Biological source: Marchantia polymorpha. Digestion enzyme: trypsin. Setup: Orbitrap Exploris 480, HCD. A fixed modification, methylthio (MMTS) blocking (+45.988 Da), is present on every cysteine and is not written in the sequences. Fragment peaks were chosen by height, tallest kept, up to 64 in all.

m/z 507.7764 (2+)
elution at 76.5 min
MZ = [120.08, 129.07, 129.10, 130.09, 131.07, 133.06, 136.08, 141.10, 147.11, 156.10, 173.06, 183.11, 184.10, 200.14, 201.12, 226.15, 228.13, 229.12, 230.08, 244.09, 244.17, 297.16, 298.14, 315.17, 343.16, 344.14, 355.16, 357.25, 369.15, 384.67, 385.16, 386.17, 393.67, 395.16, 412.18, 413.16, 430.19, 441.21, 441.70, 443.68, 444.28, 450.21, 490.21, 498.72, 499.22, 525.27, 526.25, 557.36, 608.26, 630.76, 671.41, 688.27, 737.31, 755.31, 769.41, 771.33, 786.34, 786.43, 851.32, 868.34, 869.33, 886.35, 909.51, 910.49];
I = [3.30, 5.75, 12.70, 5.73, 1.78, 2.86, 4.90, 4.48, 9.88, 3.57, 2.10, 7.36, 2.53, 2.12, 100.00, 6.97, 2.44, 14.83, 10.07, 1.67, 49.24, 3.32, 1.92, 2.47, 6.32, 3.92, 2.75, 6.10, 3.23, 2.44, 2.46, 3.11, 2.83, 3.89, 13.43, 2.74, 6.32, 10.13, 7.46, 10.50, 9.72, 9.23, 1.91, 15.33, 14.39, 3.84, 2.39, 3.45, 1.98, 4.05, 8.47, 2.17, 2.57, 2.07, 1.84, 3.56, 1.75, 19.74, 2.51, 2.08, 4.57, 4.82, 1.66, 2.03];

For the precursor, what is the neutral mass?
The value is 1013.538 Da, the product of (m/z − 1.00728) and 2.

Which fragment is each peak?
147.11 = y1, 244.17 = y2, 357.25 = y3, 444.28 = y4, 557.36 = y5, 671.41 = y6, 786.43 = y7, 229.12 = b2, 344.14 = b3, 129.10 = y1-H2O, 130.09 = y1-NH3, 226.15 = y2-H2O, 769.41 = y7-NH3, 201.12 = a2, 200.14 = int. NI-CO, 228.13 = int. NI, 230.08 = int. DN, 297.16 = int. NIS-H2O, 315.17 = int. NIS, 343.16 = int. LDN, 430.19 = int. DNIS

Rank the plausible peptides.
DLDNISLPK
Probability: 0.99
Lower-ranked matches: nothing close

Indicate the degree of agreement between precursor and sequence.
The theoretical value, m/z 507.7769, yields a relative error of -1.1 ppm.